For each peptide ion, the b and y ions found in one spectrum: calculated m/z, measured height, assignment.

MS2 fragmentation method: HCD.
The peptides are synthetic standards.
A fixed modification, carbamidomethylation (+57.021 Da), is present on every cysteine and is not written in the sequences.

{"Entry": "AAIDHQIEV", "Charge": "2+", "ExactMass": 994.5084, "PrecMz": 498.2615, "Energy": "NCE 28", "MZ": [118.0863,143.0815,247.1288,256.1656,318.6586,360.2129,371.1925,375.2007,427.2243,439.7220,488.2715,508.2514,625.3304,636.3100,740.3574,749.3940,853.4414,878.4366,924.4785], "height": [55,37,12,4,8,1,3,4,2,7,2,20,5,93,13,100,25,81,6], "annotation": ["y1","b2","y2","b3","b6^2","y3","b4","b7^2","y7^2","b8^2","y4","b5","y5","b6","y6","b7","y7","b8","y8"]}

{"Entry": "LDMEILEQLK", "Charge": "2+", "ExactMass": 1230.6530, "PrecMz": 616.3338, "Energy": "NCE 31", "MZ": [147.1128,229.1183,260.1969,360.1588,388.2554,489.2014,502.2783,517.2980,602.2854,630.3821,715.3695,743.4662,872.5088,972.4706,1003.5493,1118.5762], "height": [10,60,11,15,19,32,9,42,10,91,3,100,65,2,68,48], "annotation": ["y1","b2","y2","b3","y3","b4","y8^2","y4","b5","y5","b6","y6","y7","b8","y8","y9"]}

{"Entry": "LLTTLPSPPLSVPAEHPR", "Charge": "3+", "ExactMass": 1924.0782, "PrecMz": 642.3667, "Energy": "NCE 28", "MZ": [227.1754,272.1717,328.2231,353.6852,409.2306,429.2708,542.3548,551.8038,600.3302,609.3104,643.8462,692.3726,706.3631,748.9146,799.4385,805.4315,849.9623,892.4636,1005.5476,1102.6003,1199.6531], "height": [11,2,3,12,3,6,4,3,100,2,5,37,35,7,2,3,5,5,2,8,3], "annotation": ["b2","y2","b3","y6^2","y3","b4","b5","y10^2","y11^2","y5","y12^2","y13^2","y6","y14^2","y15^2","y7","y16^2","y8","y9","y10","y11"]}

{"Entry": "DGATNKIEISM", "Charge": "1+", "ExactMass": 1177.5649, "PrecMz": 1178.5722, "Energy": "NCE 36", "MZ": [173.0557,237.0903,244.0928,345.1405,459.1834,587.2784,700.3624,720.3961,829.4050,834.4390,935.4866,942.4891,1029.5211,1063.5452], "height": [11,5,30,25,26,33,100,11,78,2,2,24,5,2], "annotation": ["b2","y2","b3","b4","b5","b6","b7","y6","b8","y7","y8","b9","b10","y10"]}